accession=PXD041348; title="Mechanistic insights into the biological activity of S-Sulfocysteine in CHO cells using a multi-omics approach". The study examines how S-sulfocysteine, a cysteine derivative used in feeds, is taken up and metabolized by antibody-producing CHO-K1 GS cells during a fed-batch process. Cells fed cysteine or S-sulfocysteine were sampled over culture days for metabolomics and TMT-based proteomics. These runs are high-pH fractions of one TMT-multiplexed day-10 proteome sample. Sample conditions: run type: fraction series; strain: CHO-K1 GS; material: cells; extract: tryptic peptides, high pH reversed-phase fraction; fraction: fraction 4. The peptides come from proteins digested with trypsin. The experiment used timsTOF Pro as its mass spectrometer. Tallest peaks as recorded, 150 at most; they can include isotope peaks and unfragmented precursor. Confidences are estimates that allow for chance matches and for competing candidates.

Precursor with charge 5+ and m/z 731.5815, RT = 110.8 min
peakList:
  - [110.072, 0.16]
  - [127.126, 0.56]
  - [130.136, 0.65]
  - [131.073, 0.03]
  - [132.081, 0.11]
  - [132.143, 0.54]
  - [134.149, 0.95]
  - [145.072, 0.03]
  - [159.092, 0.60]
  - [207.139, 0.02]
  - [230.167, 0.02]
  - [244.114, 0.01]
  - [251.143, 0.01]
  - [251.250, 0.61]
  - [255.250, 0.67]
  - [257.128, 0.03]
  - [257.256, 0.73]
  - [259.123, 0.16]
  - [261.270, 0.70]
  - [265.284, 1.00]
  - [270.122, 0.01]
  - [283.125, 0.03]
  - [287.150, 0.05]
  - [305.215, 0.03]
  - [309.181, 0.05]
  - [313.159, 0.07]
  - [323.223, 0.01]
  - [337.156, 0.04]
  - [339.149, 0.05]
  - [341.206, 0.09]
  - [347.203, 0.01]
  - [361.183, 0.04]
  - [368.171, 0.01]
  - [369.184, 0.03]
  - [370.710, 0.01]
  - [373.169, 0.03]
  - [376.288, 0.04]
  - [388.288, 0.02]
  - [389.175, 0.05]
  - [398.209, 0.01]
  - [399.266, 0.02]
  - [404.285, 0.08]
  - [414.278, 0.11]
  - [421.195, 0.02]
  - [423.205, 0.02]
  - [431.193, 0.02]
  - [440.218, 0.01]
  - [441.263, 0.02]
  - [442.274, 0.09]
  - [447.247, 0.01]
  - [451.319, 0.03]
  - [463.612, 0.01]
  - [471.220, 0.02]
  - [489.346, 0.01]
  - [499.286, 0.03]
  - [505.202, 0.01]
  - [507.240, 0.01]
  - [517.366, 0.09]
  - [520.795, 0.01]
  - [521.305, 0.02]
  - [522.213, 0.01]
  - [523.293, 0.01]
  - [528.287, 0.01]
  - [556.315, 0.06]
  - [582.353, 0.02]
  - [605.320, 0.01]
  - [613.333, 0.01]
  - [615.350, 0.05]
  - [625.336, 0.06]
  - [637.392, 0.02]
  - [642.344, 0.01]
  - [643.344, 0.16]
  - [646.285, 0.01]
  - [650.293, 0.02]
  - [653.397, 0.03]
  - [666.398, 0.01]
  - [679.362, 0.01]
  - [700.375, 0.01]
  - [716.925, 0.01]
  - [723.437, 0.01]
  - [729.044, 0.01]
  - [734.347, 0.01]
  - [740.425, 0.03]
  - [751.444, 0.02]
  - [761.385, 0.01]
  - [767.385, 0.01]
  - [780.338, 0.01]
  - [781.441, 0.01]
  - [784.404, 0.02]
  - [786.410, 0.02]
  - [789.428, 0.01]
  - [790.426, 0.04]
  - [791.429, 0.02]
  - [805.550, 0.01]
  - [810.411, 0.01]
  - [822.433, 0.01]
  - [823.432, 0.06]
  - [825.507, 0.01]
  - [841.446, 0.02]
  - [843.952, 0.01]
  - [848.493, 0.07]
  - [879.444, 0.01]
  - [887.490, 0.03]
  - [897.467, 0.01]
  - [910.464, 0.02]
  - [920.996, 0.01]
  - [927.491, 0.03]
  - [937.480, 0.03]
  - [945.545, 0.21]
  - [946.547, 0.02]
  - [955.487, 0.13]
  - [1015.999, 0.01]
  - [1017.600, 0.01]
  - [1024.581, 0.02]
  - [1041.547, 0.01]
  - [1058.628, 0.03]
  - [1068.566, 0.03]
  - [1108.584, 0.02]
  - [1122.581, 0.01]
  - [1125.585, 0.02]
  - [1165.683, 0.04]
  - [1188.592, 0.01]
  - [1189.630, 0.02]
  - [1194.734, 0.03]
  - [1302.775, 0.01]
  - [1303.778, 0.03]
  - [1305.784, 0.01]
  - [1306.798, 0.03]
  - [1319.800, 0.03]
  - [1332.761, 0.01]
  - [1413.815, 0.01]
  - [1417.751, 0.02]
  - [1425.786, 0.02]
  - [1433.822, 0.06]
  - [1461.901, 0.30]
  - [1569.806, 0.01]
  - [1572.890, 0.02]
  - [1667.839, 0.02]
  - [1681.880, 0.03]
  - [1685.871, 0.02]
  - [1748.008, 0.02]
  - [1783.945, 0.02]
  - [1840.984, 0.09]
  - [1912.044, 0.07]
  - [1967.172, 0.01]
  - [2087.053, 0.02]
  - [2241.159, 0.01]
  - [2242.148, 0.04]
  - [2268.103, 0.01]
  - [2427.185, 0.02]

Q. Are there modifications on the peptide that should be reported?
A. Yes, the peptide carries a TMTpro tag on the N-terminus, a TMTpro tag on K21 and a TMTpro tag on K26.

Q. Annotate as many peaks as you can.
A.
- immonium H, 110.072
- reporter ion, 127.126
- reporter ion, 130.136
- reporter ion, 132.143
- reporter ion, 134.149
- immonium W, 159.092
- cleaved tag, 305.215
- b5 2+, 370.710
- a1, 414.278
- b1, 442.274
- y1, 451.319
- b2, 499.286
- b3, 556.315
- y2, 582.353
- b10-NH3 2+, 605.320
- a4, 615.350
- b4-H2O, 625.336
- b4, 643.344
- y3, 653.397
- y14 3+, 729.044
- y4, 740.425
- b6-H2O, 823.432
- b6, 841.446
- y9 2+, 843.952
- y5, 887.490
- internal-PDHDK[TMTpro], 897.467
- y11 2+, 920.996
- a7, 927.491
- b7-H2O, 937.480
- b7, 955.487
- b8, 1068.566
- b9-NH3, 1108.584
- b9, 1125.585
- y6-NH3, 1302.775
- y6, 1319.800
- y24-NH3 2+, 1569.806
- y10, 1783.945
- y11, 1840.984
- y12, 1912.044
- y15, 2242.148

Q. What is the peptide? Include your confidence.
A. [TMTpro]-HGGSPTNLGTWGSWAGPDHDK[TMTpro]FSAMK[TMTpro]
Chance of being right: 0.99
Probably co-isolated: [TMTpro]-VLPPNWK[TMTpro] (2+), giving b2 517.366, y2 637.392, y3 751.444, b5 825.507, y4 848.493, y5 945.545, y6 1058.628